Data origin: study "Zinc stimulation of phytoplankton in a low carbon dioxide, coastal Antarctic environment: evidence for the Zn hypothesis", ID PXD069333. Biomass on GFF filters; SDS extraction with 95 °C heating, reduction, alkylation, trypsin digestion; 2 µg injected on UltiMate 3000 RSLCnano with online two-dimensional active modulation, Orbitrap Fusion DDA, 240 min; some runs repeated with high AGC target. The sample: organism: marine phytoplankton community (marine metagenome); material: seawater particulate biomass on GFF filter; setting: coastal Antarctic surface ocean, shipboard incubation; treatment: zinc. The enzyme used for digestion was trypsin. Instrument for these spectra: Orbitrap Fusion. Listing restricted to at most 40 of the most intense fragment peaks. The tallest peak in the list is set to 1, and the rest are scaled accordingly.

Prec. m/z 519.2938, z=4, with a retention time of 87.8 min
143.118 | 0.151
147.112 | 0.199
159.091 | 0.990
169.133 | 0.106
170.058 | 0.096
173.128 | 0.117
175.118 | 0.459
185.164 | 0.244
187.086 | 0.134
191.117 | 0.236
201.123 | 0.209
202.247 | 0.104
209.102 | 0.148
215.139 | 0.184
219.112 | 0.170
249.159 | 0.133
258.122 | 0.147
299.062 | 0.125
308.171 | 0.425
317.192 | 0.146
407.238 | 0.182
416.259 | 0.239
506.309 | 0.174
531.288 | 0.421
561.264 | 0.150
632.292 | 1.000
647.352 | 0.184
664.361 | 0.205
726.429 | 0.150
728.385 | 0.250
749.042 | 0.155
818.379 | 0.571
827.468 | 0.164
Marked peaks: y1 +R = 175.12, y4 +GAL = 416.26, y5 +D = 531.29, y14(2+) = 728.39, b2 +AH = 209.10, b3 +V = 308.17, b4 +V = 407.24, b5 +V = 506.31
Proposed peptide: AHVVVIAATNRPNSIDGALR, probability 90%
Modifications: none | Chemical formula: C89H152N30O27 | Monoisotopic mass: 2073.1443 Da | Share of listed intensity explained: 27% | Backbone bonds with an ion: 8 of 19 | Residues whose order the peaks leave open: A1-H2, A7-I15, G17-L19